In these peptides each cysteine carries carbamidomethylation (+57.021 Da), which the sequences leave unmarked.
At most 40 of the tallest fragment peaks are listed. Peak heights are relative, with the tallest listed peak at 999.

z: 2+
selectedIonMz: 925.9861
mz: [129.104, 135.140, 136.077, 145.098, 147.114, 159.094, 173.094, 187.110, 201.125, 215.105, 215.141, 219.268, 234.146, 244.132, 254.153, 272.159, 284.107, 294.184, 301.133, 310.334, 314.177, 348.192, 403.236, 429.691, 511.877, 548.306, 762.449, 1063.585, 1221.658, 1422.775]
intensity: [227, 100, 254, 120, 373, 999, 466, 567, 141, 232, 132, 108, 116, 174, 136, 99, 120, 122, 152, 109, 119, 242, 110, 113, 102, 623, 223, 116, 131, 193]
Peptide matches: unassigned

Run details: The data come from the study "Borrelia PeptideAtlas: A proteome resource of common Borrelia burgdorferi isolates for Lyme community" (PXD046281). The sample was taken from Borreliella burgdorferi. The sample: strain: B31; time: stationary phase; method: Q Exactive.